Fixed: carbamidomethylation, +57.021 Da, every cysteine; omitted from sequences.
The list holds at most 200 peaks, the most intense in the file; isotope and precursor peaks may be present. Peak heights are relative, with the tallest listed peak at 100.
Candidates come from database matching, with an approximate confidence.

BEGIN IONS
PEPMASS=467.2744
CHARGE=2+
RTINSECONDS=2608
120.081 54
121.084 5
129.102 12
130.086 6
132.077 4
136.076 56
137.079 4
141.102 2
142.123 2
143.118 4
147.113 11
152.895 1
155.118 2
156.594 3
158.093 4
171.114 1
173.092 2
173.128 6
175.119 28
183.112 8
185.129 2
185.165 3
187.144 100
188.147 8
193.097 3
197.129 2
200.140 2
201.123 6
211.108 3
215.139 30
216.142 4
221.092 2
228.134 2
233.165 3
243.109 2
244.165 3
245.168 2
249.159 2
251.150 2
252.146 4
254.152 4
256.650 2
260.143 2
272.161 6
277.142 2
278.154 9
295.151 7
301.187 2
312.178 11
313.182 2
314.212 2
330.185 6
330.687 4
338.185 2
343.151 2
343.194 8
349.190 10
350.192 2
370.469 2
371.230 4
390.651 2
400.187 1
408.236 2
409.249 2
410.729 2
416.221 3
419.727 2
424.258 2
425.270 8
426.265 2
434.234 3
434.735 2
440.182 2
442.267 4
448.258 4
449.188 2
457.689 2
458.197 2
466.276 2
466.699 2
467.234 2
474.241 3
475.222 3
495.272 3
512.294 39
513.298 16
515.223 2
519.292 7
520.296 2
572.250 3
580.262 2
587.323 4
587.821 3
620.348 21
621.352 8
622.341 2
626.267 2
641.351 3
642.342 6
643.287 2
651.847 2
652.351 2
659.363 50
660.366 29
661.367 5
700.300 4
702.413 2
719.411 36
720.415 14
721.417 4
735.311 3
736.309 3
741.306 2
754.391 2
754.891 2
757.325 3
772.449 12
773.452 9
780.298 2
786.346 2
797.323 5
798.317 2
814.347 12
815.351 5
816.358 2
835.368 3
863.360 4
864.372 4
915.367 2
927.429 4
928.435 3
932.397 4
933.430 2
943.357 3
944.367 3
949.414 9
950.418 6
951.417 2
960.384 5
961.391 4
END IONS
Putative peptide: TLVTAVAMK
Confidence: very high
Modifications: none
Monoisotopic mass: 932.5365 Da
Mass error: -2.4 ppm
Matched intensity: 32%
Protein: Complement component C9 (A0A8C4F532)
Residues: 485-493
Taxon: Dicentrarchus labrax
Observed mass: 932.534 Da
Specificity: one end was not made by the enzyme
Order taken from the database: T1-L2
Peak identities: 129.102 (y1-H2O), 130.086 (y1-NH3), 147.113 (y1), 187.144 (a2), 188.147 (a2 13C), 197.129 (b2-H2O), 215.139 (b2), 216.142 (b2 13C), 254.152 (internal VTA-H2O), 260.143 (y2-H2O), 272.161 (internal VTA), 278.154 (y2), 349.190 (y3), 350.192 (y3 13C), 371.230 (internal VTAV), 408.236 (y8-NH3++), 448.258 (y4), 519.292 (y5), 520.296 (y5 13C), 620.348 (y6), 621.352 (y6 13C), 719.411 (y7), 720.415 (y7 13C), 721.417 (y7 13C2)

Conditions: Taxonomy: Dicentrarchus labrax. Recorded for this sample: material: blood serum. The digesting enzyme was trypsin. Instrument used: Orbitrap Exploris 480.